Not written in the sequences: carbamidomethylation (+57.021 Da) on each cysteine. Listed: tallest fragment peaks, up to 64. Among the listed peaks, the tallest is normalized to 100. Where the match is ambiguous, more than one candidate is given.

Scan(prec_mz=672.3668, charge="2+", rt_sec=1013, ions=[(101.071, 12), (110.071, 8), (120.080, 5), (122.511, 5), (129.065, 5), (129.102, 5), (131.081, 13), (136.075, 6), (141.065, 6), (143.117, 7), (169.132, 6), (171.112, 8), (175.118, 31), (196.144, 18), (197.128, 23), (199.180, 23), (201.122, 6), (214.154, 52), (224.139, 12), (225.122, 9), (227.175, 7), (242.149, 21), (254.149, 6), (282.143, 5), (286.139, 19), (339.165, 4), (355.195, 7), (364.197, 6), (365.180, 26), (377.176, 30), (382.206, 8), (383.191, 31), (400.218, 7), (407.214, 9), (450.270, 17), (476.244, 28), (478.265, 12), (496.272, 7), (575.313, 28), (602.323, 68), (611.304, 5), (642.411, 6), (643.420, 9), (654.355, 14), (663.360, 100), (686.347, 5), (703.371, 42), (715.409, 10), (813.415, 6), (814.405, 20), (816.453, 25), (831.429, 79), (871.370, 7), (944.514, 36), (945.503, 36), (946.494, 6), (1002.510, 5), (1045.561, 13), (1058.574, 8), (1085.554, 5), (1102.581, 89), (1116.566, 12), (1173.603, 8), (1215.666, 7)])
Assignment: QLGTIQQVVSDR
Confidence in the match: very strong
PTMs: none
Molecular formula: C56H98N18O20
Mass error: -1.1 ppm
Bonds covered: 10 of 11
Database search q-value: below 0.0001
From protein: Collagen alpha-3(VI) chain (COL6A3, A0A8I3Q026)
Position in protein: 1193-1204
Neutral mass: 1342.719 Da
Residues the ladder does not order: S10-D11
Assigned peaks: [(175.118, "y1"), (377.176, "y3"), (476.244, "y4"), (575.313, "y5"), (703.371, "y6"), (831.429, "y7"), (944.514, "y8"), (1045.561, "y9"), (1102.581, "y10"), (1215.666, "y11"), (242.149, "b2"), (400.218, "b4"), (686.347, "y6-NH3"), (813.415, "y7-H2O"), (814.405, "y7-NH3"), (407.214, "y7-H2O²⁺"), (1085.554, "y10-NH3"), (224.139, "b2-H2O"), (225.122, "b2-NH3"), (282.143, "b3-NH3"), (382.206, "b4-H2O"), (383.191, "b4-NH3"), (496.272, "b5-NH3"), (101.071, "a1"), (214.154, "a2"), (663.360, "parent-H2O²⁺"), (143.117, "LG-CO internal"), (171.112, "LG internal")]

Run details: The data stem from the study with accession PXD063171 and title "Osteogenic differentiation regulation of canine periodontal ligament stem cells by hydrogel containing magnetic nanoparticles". Sample species: Canis lupus lupus. The sample: material: periodontal ligament stem cells. Digested with trypsin. The instrument was Q Exactive.